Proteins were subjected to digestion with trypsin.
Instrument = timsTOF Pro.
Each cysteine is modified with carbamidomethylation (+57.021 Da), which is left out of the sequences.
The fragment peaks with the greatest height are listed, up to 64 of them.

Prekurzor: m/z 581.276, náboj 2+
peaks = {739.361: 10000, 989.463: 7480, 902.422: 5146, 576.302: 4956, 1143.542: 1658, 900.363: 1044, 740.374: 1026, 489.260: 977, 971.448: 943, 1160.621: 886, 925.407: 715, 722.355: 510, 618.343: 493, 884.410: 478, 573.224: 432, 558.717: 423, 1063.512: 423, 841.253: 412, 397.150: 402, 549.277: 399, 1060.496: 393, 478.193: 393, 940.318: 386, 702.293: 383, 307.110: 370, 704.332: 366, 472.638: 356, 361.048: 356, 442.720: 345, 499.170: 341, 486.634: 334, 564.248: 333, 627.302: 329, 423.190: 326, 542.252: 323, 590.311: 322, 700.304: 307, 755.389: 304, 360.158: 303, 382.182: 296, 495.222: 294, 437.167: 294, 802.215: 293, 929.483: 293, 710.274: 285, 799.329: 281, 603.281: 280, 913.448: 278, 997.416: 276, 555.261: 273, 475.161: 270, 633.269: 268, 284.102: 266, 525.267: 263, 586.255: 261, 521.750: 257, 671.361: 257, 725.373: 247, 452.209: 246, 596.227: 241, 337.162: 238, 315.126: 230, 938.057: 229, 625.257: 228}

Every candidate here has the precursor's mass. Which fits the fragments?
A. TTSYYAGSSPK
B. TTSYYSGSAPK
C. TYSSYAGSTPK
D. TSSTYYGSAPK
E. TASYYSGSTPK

The answer is E. Totals of matched b and y ions: 1 for A, 1 for B, 2 for C, 1 for D and 8 for E.

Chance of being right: 0.99
Annotation: 423.190 b4; 489.260 y5; 521.750 y10-H2O++; 576.302 y6; 586.255 b5; 739.361 y7; 799.329 b8-H2O; 884.410 y8-H2O; 900.363 b9-H2O; 902.422 y8; 971.448 y9-H2O; 989.463 y9; 997.416 b10-H2O; 1060.496 y10